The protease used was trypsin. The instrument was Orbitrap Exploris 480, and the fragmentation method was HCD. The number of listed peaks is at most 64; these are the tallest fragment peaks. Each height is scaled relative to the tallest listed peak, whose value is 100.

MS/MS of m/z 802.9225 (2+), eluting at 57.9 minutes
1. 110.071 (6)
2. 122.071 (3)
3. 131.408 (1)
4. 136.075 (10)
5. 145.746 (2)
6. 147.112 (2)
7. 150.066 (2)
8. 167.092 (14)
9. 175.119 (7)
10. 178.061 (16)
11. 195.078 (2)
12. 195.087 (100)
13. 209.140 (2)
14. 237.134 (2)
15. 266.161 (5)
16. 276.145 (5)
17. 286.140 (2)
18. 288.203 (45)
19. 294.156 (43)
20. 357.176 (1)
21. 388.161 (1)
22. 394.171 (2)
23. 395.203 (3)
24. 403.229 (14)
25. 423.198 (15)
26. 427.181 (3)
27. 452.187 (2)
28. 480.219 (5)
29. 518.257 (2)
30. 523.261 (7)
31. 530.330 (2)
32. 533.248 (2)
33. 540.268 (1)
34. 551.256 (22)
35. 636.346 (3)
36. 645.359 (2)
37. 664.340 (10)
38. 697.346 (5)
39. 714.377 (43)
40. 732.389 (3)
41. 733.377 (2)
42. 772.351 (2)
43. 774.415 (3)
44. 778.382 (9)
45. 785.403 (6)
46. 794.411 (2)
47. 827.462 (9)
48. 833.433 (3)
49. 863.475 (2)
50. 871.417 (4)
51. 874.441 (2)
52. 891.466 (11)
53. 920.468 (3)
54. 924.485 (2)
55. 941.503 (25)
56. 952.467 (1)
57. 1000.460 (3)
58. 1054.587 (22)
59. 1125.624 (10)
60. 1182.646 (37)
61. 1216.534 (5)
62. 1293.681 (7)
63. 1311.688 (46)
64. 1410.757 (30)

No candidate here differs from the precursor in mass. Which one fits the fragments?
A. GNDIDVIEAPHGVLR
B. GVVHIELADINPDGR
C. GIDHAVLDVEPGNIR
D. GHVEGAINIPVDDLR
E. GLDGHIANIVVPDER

D
Totals of matched b and y ions: 3 for A, 2 for B, 7 for C, 21 for D and 11 for E.

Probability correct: 99%
Fragment annotation: 110.071 H immonium | 167.092 a2 | 175.119 y1 | 195.087 b2 | 209.140 internal-HV-CO | 237.134 internal-HV | 266.161 a3 | 276.145 b3-H2O | 286.140 internal-VEG | 288.203 y2 | 294.156 b3 | 357.176 internal-VEGA | 395.203 a4 | 403.229 y3 | 423.198 b4 | 427.181 internal-PVDD | 480.219 b5 | 518.257 y4 | 523.261 a6 | 533.248 b6-H2O | 540.268 internal-PVDDL | 551.256 b6 | 636.346 a7 | 664.340 b7 | 697.346 y6-NH3 | 714.377 y6 | 774.415 y14++ | 778.382 b8 | 794.411 p-NH3++ | 827.462 y7 | 863.475 a9 | 874.441 b9-NH3 | 891.466 b9 | 924.485 y8-NH3 | 941.503 y8 | 1054.587 y9 | 1125.624 y10 | 1182.646 y11 | 1293.681 y12-H2O | 1311.688 y12 | 1410.757 y13